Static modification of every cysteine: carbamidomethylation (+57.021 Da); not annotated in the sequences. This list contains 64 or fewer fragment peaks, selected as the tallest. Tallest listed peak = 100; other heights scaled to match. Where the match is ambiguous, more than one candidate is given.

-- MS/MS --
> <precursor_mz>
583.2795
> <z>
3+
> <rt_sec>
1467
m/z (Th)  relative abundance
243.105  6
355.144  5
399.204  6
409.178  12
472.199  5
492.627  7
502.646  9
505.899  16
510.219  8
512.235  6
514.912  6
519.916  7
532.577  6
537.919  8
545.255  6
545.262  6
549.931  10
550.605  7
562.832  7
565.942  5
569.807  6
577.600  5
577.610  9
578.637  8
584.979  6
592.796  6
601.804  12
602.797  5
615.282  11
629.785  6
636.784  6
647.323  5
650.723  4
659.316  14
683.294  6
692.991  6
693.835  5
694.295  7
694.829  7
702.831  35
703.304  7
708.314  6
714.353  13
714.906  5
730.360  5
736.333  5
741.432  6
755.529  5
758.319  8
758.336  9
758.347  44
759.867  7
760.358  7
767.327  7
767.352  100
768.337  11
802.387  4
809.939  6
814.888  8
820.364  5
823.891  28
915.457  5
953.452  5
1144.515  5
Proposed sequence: TLESDLHTHVDTHDK, 99%
PTMs: none | Molecular formula: C73H114N22O28 | Intensity explained: 47% | Backbone bonds with an ion: 8 of 14 | Source protein: Transcription regulator TrmB N-terminal domain-containing protein (NEF87_001274, A0ABY6HQY6) | Location: 250-264 | Species: Candidatus Lokiarchaeum | Neutral mass: 1746.817 Da | Order not fixed by the main ion series: S4-D5, H7-H9, D11-T12, H13-K15
Fragment annotation: 399.204 -> y3; 615.282 -> y5; 714.353 -> y6; 545.255 -> y9²⁺; 601.804 -> y10²⁺; 702.831 -> y12²⁺; 767.352 -> y13²⁺; 823.891 -> y14²⁺; 659.316 -> b6; 592.796 -> y10-H2O²⁺; 693.835 -> y12-H2O²⁺; 758.347 -> y13-H2O²⁺; 814.888 -> y14-H2O²⁺; 577.600 -> parent-NH3³⁺

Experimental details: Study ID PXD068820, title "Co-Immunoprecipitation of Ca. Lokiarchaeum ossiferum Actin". Taxonomy: Candidatus Lokiarchaeum ossiferum. The study asks which proteins interact with the archaeal actin homologue (Lokiactin) in the Asgard archaeon Candidatus Lokiarchaeum ossiferum, as part of work on actin-dependent protrusion dynamics and crawling motility. Formaldehyde-crosslinked enrichment cultures were lysed, and Lokiactin complexes were immunoprecipitated with an anti-Lokiactin antibody, with IgG beads as the negative control, in replicate pull-downs. Experimental condition: material: formaldehyde-crosslinked cell lysate; treatment: anti-Lokiactin antibody pull-down; extract: immunoprecipitation, on-bead digest. Proteins were cut into peptides with trypsin. The spectra were recorded on timsTOF HT.